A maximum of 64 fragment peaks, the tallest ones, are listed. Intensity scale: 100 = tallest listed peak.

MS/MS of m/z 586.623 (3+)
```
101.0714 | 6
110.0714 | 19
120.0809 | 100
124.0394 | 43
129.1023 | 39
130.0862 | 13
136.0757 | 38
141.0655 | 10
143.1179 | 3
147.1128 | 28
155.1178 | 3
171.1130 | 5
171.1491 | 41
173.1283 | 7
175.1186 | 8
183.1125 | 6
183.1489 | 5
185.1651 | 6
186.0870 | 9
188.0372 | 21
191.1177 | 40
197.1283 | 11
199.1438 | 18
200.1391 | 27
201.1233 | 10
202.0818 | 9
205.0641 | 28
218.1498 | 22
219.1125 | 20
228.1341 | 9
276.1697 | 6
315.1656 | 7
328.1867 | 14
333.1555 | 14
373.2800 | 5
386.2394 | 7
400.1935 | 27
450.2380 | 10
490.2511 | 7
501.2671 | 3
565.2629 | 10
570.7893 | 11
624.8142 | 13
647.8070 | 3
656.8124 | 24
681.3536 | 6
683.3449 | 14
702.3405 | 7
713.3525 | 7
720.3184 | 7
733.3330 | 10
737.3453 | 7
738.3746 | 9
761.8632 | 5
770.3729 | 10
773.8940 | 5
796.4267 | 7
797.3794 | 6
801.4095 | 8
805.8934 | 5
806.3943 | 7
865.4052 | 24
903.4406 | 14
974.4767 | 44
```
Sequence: FANLGDFKGDKN(deam)GM(ox)VK
Chance of being right: 98%
Modifications: deamidation on N12 and oxidation on M14; Molecular formula: C77H120N20O25S; Intensity explained: 44%; Neutral mass: 1756.847 Da; Stretches of unproven order: G5-D6, F7-K8, G9-K11, G13-V15
Assigned peaks: 120.0809 immonium F, 191.1177 a2, 129.1023 y1-H2O, 147.1128 y1, 865.4052 y8, 656.8124 y12^2, 219.1125 b2, 333.1555 b3, 130.0862 y1-NH3, 624.8142 y12-CH4SO^2, 570.7893 y10^2, 565.2629 y5, 770.3729 y14^2, 450.2380 y4, 738.3746 y14-CH4SO^2, 801.4095 y8-CH4SO, 713.3525 y13^2, 806.3943 y15^2 M+1, 386.2394 y4-CH4SO, 681.3536 y13-CH4SO^2, 797.3794 b15-H2O^2, 805.8934 y15^2, 773.8940 y15-CH4SO^2, 761.8632 y14-NH3^2, 501.2671 y5-CH4SO, 647.8070 y12-H2O^2

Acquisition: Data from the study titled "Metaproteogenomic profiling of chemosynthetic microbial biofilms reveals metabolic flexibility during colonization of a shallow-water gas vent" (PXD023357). Recorded for this sample: organism: microbial mat metagenome (Epsilon- and Gammaproteobacteria); material: filamentous microbial biofilm; setting: shallow-water marine gas vent, about 3 m depth; extract: total protein, Laemmli buffer and urea, in-gel trypsin digest; method: label-free nanoLC-MS/MS, C18, Q Exactive HF, data-dependent acquisition. The protease used was trypsin.